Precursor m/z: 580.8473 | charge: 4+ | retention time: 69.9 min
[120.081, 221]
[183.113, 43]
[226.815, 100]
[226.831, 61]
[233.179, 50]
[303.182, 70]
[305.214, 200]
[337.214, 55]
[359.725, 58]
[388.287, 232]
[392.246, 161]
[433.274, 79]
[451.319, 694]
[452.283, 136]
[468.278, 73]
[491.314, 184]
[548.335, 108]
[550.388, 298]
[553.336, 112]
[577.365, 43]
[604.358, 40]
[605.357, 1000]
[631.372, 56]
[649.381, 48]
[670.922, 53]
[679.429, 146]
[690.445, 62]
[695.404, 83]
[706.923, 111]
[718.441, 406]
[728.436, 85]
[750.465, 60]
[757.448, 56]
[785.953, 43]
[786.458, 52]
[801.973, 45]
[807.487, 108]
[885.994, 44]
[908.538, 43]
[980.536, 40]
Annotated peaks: {"605.36": "b3", "451.32": "y1", "718.44": "b4", "550.39": "y2", "120.08": "imm(F)", "305.21": "tag ion", "491.31": "b2", "392.25": "b1", "679.43": "y3", "706.92": "b7++", "548.34": "internal DK[+304.2071]", "807.49": "y5", "728.44": "y8++", "695.40": "internal FDK[+304.2071]", "690.45": "a4", "750.47": "y4", "631.37": "internal DK[+304.2071]T-H2O", "757.45": "b8++", "670.92": "y7++", "786.46": "b9++ M+1", "649.38": "internal DK[+304.2071]T", "801.97": "y9++", "885.99": "b11++", "908.54": "y6", "577.37": "a3", "785.95": "b9++", "980.54": "b6"}
Peptide candidates:
1. [+304.2071]-SVNIFDK[+304.2071]TGAEVK[+304.2071] | 0.99
Chemical formula: C86[13C]21H177N19[15N]6O30
Calculated mass: 2319.3620 Da
Bonds covered: 12 of 12
Neutral mass: 2319.360 Da
Residues whose order the peaks leave open: none

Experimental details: The protease used was trypsin. Source instrument: Orbitrap Fusion Lumos.